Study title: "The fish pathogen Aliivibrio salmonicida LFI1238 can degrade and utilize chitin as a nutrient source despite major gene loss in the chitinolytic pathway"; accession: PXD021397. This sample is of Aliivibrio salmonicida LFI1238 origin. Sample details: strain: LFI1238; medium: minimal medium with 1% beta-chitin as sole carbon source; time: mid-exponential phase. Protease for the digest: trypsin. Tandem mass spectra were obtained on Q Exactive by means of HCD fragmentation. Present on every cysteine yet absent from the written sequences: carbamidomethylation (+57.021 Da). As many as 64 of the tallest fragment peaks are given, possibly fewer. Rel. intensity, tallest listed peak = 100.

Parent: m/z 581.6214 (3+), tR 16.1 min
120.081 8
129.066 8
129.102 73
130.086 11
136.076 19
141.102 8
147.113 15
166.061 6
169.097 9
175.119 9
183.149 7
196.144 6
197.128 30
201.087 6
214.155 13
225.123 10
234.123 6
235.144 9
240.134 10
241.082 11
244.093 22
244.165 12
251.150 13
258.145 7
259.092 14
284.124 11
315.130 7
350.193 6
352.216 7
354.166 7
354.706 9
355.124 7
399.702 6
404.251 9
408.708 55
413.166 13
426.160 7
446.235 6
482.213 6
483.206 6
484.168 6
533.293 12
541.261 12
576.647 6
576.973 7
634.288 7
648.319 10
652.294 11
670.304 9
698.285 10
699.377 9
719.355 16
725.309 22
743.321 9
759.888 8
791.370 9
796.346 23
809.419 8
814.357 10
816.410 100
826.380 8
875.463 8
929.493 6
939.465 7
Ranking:
1. QIEEAGDALPADEKEK (99%)
Formula: C73H119N19O30
Theoretical neutral mass: 1741.8370 Da
Explained intensity: 66%
Backbone bonds with an ion: 8 of 15
Taxon: Aliivibrio salmonicida
Order not fixed by the main ion series: Q1-D7, K14-E15
Ions assigned: 816.41 (y7+); 129.10 (y1-H2O+); 408.71 (y7++); 796.35 (b8-H2O+); 244.09 (int. AGD); 725.31 (b7-H2O+); 719.36 (y6+); 147.11 (y1+); 259.09 (int. EE); 413.17 (int. PADE); 214.16 (a2+); 541.26 (int. PADEK); 533.29 (y4+); 284.12 (int. PAD); 241.08 (int. EE-H2O); 130.09 (y1-NH3+); 648.32 (y5+); 225.12 (b2-NH3+); 814.36 (b8+); 670.30 (int. PADEKE); 169.10 (int. PA); 743.32 (b7+); 404.25 (y3+); 129.07 (int. AG); 141.10 (int. PA-CO); 258.15 (y2-H2O+); 354.17 (b3-NH3+); 315.13 (int. AGDA); 399.70 (y7-H2O++); 929.49 (y8+); 201.09 (int. EA); 483.21 (b4-NH3+)